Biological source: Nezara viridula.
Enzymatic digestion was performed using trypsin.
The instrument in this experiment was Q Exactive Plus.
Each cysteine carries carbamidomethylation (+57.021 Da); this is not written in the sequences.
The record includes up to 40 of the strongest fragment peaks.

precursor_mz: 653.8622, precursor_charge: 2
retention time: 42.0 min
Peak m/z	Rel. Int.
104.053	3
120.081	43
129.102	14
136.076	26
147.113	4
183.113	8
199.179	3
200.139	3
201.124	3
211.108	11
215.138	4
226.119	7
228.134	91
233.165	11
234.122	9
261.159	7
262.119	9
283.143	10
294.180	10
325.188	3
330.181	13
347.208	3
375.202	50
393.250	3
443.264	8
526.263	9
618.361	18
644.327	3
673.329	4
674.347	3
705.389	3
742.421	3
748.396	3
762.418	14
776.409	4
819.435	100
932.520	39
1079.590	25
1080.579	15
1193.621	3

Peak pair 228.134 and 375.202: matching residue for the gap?
Spacing 147.068 -> phenylalanine (F), residue mass 147.068.

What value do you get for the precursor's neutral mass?
1305.710 Da, found by subtracting 1.00728 from the m/z and multiplying the difference by 2.

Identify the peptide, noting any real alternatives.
{"INFLGGSPQVFK": 0.99}

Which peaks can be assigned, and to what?
- 147.113: y1
- 294.180: y2
- 393.250: y3
- 618.361: y5
- 705.389: y6
- 762.418: y7
- 819.435: y8
- 932.520: y9
- 1079.590: y10
- 1193.621: y11
- 228.134: b2
- 375.202: b3
- 129.102: y1-18
- 211.108: b2-17
- 200.139: a2
- 347.208: a3
- 226.119: internal PQ
- 233.165: internal FL-28
- 234.122: internal NF-28
- 261.159: internal FL
- 262.119: internal NF
- 325.188: internal PQV
- 120.081: F immonium

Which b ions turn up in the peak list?
b2 and b3.